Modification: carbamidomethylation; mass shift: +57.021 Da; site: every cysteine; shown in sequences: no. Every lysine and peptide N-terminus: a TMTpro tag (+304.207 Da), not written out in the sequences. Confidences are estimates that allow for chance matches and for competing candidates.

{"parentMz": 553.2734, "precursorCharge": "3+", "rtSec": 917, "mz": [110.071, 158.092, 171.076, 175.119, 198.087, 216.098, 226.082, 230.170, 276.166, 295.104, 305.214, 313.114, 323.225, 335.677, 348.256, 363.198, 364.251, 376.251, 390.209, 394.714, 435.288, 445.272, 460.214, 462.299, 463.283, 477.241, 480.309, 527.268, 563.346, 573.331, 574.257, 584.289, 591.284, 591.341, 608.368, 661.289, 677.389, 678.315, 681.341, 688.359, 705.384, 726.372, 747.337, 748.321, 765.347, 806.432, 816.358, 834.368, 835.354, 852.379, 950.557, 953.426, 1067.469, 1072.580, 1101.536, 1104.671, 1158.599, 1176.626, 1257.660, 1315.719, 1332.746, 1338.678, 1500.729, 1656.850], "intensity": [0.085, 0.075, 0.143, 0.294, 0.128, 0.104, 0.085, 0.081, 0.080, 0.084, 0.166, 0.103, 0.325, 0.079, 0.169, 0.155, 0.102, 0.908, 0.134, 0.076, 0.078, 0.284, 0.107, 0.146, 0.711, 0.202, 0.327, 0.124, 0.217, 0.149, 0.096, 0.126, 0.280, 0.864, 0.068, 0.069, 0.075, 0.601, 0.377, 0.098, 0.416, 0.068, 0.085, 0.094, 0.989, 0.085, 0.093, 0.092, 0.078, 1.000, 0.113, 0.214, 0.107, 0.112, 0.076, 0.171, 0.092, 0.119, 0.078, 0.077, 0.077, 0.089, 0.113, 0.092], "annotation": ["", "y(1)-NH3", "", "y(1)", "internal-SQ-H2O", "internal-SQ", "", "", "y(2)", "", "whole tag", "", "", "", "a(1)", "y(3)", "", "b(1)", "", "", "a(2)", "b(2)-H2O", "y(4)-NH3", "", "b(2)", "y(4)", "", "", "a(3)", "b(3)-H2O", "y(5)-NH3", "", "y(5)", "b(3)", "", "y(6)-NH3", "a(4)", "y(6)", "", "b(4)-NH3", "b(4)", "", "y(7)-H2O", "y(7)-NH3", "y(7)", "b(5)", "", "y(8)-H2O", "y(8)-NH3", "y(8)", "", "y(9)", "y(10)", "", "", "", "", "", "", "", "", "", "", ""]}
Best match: ASQNTSSSNNSTR [very high]
Formula: C57[13C]7H109N21[15N]2O28 | Calculated mass: 1656.7988 Da | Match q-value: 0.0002 | Species: Mus musculus | Measured neutral mass: 1656.798 Da | Residues whose order the peaks leave open: none

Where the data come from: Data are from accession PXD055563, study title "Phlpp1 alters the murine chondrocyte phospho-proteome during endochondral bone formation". This sample is of Mus musculus origin. Recorded for this sample: material: chondrocytes; extract: total protein (unenriched); fraction: 03. The digest was prepared with trypsin. Instrument = Orbitrap Fusion Lumos.